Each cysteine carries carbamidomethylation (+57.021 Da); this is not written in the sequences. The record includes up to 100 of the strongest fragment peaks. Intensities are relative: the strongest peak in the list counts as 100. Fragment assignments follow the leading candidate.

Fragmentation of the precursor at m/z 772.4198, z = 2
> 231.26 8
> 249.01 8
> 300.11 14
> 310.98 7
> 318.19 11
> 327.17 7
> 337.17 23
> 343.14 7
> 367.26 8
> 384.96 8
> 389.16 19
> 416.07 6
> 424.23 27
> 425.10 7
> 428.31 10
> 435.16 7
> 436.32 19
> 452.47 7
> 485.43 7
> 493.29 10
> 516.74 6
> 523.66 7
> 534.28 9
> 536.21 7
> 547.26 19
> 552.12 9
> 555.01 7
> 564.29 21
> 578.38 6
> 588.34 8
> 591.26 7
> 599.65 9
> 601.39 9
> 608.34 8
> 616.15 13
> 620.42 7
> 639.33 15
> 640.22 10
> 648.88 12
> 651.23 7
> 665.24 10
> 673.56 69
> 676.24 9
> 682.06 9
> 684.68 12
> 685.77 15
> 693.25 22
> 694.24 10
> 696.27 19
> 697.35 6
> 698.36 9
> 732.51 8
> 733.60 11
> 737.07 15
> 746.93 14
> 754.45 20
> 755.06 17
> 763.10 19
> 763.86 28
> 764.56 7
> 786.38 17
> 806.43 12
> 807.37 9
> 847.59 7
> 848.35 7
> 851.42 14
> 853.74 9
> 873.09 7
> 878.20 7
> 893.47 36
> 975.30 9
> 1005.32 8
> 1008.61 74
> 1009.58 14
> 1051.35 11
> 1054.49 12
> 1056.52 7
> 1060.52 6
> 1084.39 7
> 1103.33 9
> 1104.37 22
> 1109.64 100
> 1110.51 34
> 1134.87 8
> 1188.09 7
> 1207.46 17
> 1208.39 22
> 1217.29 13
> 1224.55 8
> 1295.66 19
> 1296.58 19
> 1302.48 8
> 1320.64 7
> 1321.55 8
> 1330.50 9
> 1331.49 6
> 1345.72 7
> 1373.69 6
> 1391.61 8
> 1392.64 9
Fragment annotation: 337.17 is y3+ +LAK(+6.02), 436.32 is y4+ +V, 564.29 is y5+ +Q, 693.25 is y6+ +E, 806.43 is y7+ +L, 893.47 is y8+ +S, 1008.61 is y9+ +D, 1109.64 is y10+ +T, 1295.66 is y12+ +SV, 249.01 is b2+ +FT, 435.16 is b4+ +SV, 536.21 is b5+ +T, 651.23 is b6+ +D, 851.42 is b8+ +SL, 1207.46 is b11+ +EQV, 1320.64 is b12+ +L, 1391.61 is b13+ +A, 547.26 is y5-NH3+, 676.24 is y6-NH3+, 318.19 is b3-H2O+, 1302.48 is b12-H2O+, 1373.69 is b13-H2O+, 694.24 is y6+ M+1, 1009.58 is y9+ M+1, 1110.51 is y10+ M+1, 1296.58 is y12+ M+1, 1392.64 is b13+ M+1
Proposed peptide: FTSVTDSLEQVLAK(+6.02)
Assignment confidence: 99%
Mods: a heavy SILAC label on K14 | Formula: C62[13C]6H112N16O24 | Calculated monoisotopic mass: 1542.8237 Da | Matched intensity: 40% | Bonds covered: 11 of 13 | From protein: Nebulin (Neb, A0A571BF58) | Protein's organism: Mus musculus | Precursor neutral mass: 1542.825 Da

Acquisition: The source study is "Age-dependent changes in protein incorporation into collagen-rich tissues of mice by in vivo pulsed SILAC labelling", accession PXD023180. Sample source (organism): Mus musculus. Sample conditions: treatment: pulsed SILAC heavy lysine diet. For digestion, trypsin was used. Fragmented by CID. The fragment scans are low resolution (about ±0.5 m/z).